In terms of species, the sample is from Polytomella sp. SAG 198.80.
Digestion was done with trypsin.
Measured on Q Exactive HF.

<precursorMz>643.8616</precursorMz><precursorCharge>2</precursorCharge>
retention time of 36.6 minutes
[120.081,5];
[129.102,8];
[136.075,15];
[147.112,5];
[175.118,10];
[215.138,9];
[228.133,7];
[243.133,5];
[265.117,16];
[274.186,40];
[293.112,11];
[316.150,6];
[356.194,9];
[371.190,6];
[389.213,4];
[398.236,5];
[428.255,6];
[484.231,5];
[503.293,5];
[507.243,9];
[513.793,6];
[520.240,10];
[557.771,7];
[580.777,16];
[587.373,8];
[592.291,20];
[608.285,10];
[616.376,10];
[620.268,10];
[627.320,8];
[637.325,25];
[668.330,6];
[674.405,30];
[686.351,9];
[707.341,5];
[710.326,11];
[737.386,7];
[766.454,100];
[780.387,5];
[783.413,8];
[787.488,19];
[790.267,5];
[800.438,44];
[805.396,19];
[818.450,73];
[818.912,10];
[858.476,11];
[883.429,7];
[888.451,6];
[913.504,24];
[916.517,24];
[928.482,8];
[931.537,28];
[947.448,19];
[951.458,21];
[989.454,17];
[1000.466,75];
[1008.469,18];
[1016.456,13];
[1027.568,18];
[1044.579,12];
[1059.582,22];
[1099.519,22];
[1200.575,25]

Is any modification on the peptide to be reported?
Yes. Modification(s): oxidation on W5.

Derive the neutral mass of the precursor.
Result 1285.709 Da; calc: (m/z − 1.00728) × 2.

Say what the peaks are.
y1 +R (175.12); y4 +TIN (503.29); y5 +L (616.38); y6 +W(+15.99) (818.45); y7 +I (931.54); y8 +Q (1059.58); b2 +LN (228.13); b3 +Q (356.19); y6-H2O (800.44)

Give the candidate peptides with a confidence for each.
LNQIW(+15.99)LTINR 0.90

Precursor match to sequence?
That is an error of -4.4 ppm, since the calculated m/z is 643.8644.

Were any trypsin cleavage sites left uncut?
The peptide contains none.

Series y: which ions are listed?
y1, y4, y5, y6, y7 and y8.

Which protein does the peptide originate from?
cytochrome-c oxidase (PPAR00522_LOCUS13761, A0A7S0V2N7, Polytomella parva), residues 103 to 112.